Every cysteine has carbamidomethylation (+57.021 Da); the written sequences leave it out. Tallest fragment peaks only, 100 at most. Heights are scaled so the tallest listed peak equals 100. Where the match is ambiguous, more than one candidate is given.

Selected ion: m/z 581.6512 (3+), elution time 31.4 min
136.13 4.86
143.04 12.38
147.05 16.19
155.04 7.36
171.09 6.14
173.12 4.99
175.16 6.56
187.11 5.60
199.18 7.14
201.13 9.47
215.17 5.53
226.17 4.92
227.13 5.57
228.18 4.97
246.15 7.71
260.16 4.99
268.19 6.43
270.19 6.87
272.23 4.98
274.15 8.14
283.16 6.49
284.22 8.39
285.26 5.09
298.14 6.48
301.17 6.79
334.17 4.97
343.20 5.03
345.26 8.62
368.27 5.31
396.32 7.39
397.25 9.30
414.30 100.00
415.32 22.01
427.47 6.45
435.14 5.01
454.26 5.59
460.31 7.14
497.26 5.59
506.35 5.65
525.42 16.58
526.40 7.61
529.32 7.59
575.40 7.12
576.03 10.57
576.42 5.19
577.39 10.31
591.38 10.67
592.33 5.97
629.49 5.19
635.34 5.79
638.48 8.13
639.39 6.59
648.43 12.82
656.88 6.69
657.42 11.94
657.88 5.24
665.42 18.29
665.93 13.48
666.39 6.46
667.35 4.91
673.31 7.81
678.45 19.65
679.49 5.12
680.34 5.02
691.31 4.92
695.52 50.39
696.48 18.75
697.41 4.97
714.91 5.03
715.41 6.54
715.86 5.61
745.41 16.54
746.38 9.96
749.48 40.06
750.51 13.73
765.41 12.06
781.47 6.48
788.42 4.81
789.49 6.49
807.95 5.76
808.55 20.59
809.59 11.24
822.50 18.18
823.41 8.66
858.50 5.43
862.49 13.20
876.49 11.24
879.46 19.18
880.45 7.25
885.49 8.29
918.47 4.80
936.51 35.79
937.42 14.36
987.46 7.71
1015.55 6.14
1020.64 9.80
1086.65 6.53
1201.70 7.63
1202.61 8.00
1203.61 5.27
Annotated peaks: [(147.05, "y(1) +K"), (260.16, "y(2) +L"), (414.30, "y(4) +PG"), (529.32, "y(5) +D"), (885.49, "y(8) +EVK"), (714.91, "y(13)++"), (807.95, "y(14)++ +W"), (745.41, "b(6)"), (858.50, "b(7) +I"), (987.46, "b(8) +E"), (1086.65, "b(9) +V"), (665.42, "b(11)++ +KD"), (396.32, "y(4)-H2O"), (397.25, "y(4)-NH3"), (648.43, "y(12)-H2O++"), (298.14, "b(2)-NH3"), (525.42, "b(4)-H2O"), (657.42, "y(6) or y(12)++"), (576.03, "p-H2O+++"), (415.32, "y(4) 13C"), (526.40, "b(4)-H2O 13C"), (746.38, "b(6) 13C")]
ID: KWDLSDIEVKDPGLK
Conf.: 99%
Error: +3.9 ppm | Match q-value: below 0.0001 | Source protein: Small ribosomal subunit protein uS7 (rps7, A9A467) | Neutral mass: 1741.932 Da | Order not fixed by the main ion series: D3-D6, P12-G13

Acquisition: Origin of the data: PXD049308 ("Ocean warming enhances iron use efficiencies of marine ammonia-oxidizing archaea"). The sample material stems from Nitrosopumilus maritimus SCM1. Sample conditions: strain: SCM1; material: whole cells; medium: trace metal clean medium with 1 mM ammonia. Protease used: trypsin. Source instrument: Orbitrap Fusion. The fragment scans are low resolution (about ±0.5 m/z).